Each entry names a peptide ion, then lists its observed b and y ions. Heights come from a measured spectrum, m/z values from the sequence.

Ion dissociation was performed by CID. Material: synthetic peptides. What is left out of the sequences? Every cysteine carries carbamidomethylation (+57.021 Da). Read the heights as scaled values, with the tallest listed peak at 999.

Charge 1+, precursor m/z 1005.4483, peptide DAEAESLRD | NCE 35
mass=890.421, height=999 "y8" / mass=872.411, height=310 "b8" / mass=690.342, height=290 "y6" /
mass=490.262, height=80 "y4" / mass=619.305, height=20 "y5" / mass=819.384, height=20 "y7" /
mass=603.226, height=10 "b6"

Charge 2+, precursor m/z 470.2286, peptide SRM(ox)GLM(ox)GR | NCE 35
mass=448.197, height=999 "b4" / mass=696.317, height=624 "y6" / mass=244.140, height=500 "b2" /
mass=549.281, height=500 "y5" / mass=391.176, height=375 "b3" / mass=708.317, height=375 "b6" /
mass=175.119, height=250 "y1" / mass=561.281, height=250 "b5" / mass=765.338, height=250 "b7" /
mass=379.176, height=125 "y3" / mass=383.173, height=125 "b7++"

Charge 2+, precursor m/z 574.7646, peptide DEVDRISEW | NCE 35
mass=944.432, height=999 "b8" / mass=728.357, height=519 "b6" / mass=815.389, height=509 "b7" /
mass=205.097, height=390 "y1" / mass=805.384, height=310 "y6" / mass=904.452, height=310 "y7" /
mass=245.077, height=250 "b2" / mass=421.172, height=170 "y3" / mass=615.273, height=140 "b5" /
mass=334.140, height=120 "y2" / mass=452.730, height=110 "y7++" / mass=534.256, height=110 "y4" /
mass=344.145, height=90 "b3" / mass=472.720, height=70 "b8++" / mass=690.357, height=60 "y5" /
mass=403.196, height=40 "y6++" / mass=459.172, height=40 "b4" / mass=517.251, height=20 "y8++"

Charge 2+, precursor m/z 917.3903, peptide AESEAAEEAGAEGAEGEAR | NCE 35
mass=946.422, height=999 "y10" / mass=689.321, height=769 "y7" / mass=818.364, height=689 "y8" /
mass=1017.460, height=629 "y11" / mass=1146.502, height=569 "y12" / mass=888.358, height=470 "b9" /
mass=817.321, height=460 "b8" / mass=889.401, height=430 "y9" / mass=881.872, height=420 "y18++" /
mass=1275.545, height=370 "y13" / mass=1145.459, height=350 "b12" / mass=1016.417, height=320 "b11" /
mass=561.263, height=210 "y5" / mass=1346.582, height=200 "y14" / mass=1402.560, height=200 "b15" /
mass=945.380, height=190 "b10" / mass=688.278, height=180 "b7" / mass=1273.518, height=170 "b14" /
mass=432.220, height=140 "y4" / mass=632.300, height=130 "y6" / mass=1588.625, height=130 "b17" /
mass=1202.481, height=120 "b13" / mass=773.834, height=90 "y16++" / mass=1417.619, height=90 "y15" /
mass=559.236, height=80 "b6" / mass=1659.662, height=80 "b18" / mass=1459.582, height=40 "b16" /
mass=488.199, height=30 "b5" / mass=509.233, height=30 "y11++" / mass=638.276, height=30 "y13++" /
mass=673.795, height=30 "y14++" / mass=709.313, height=30 "y15++" / mass=1546.662, height=20 "y16" /
mass=417.162, height=10 "b4" / mass=1633.694, height=10 "y17"